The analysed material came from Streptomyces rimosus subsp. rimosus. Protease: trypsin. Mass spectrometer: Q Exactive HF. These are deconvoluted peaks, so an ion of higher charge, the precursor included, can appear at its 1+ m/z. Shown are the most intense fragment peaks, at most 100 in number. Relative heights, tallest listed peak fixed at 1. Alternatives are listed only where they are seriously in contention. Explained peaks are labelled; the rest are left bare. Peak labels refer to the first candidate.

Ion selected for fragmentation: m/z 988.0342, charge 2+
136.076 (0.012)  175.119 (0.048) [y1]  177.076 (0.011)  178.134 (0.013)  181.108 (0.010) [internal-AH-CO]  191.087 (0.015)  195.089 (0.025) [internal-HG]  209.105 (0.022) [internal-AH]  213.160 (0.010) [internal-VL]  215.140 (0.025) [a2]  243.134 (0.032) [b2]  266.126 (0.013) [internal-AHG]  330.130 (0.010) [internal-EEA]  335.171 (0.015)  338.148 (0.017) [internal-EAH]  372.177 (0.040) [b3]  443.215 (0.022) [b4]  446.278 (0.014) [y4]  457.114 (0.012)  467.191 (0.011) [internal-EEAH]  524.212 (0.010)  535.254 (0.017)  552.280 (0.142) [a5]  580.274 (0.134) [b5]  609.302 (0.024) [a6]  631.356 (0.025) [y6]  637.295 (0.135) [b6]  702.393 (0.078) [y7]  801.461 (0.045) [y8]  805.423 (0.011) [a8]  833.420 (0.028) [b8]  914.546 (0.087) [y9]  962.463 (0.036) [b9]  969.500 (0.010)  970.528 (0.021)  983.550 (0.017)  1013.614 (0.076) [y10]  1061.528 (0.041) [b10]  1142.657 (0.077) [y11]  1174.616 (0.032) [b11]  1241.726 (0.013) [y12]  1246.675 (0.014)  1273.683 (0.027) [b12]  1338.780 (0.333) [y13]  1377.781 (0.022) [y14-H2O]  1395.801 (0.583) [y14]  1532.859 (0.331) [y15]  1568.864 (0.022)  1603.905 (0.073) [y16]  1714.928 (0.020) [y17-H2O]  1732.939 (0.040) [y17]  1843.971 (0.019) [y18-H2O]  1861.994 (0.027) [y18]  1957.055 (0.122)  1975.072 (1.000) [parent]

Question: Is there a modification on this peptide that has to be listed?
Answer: Nope.

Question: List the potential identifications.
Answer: IEEAHGPVEVLVANAGITR [0.99]

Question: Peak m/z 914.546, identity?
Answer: The peak at m/z 914.546 belongs to y9, i.e. the last 9 residues (LVANAGITR), charge 1+.

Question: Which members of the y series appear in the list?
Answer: y1, y4, y6, y7, y8, y9, y10, y11, y12, y13, y14, y15, y16, y17 and y18.

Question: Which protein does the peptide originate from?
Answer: 3-oxoacyl-[acyl-carrier-protein] reductase FabG1 (fabG6, A0ABY3YVC2), residues 62 to 80.